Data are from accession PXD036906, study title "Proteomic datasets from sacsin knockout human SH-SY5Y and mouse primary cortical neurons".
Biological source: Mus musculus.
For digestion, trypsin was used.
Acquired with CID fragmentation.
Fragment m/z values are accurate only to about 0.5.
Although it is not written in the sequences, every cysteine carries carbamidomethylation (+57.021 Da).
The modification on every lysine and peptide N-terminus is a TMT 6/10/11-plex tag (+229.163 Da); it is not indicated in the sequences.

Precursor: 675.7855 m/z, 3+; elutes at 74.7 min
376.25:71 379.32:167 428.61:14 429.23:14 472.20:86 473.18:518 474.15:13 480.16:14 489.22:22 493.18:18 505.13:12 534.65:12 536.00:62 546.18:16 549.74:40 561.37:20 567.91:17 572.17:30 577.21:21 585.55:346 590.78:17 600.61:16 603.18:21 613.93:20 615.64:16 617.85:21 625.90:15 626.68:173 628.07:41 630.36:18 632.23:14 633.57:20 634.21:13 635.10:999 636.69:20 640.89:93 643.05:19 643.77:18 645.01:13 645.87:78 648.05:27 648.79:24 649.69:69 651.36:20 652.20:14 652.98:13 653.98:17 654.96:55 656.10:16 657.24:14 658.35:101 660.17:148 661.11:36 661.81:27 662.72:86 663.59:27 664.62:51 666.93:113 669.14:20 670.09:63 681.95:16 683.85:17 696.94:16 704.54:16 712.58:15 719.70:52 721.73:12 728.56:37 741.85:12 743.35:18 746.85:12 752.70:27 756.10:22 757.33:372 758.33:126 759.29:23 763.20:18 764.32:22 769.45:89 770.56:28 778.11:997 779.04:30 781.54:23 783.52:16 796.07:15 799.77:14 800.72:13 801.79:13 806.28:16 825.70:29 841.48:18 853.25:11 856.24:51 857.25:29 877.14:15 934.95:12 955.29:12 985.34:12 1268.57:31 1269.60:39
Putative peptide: KLGLSLVVPGGGIK
Estimated confidence: 99%
Intensity explained: 41%
Backbone bonds with an ion: 6 of 13
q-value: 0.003
Organism: Mus musculus
Peptide ends: one end was not made by the enzyme
Order taken from the database: L2-V7, V8-P9
Marked peaks: 376.25 [y1]; 379.32 [b3++ or y6++]; 472.20 [y2-NH3]; 489.22 [y2]; 585.55 [b7++]; 603.18 [y4]; 626.68 [b8-NH3++ or y11-NH3++]; 635.10 [b8++ or y11++]; 660.17 [y5]; 661.11 [y5 iso1]; 719.70 [y13++]; 757.33 [y6 or b3]; 769.45 [b12++]; 856.24 [y7]; 857.25 [y7 iso1]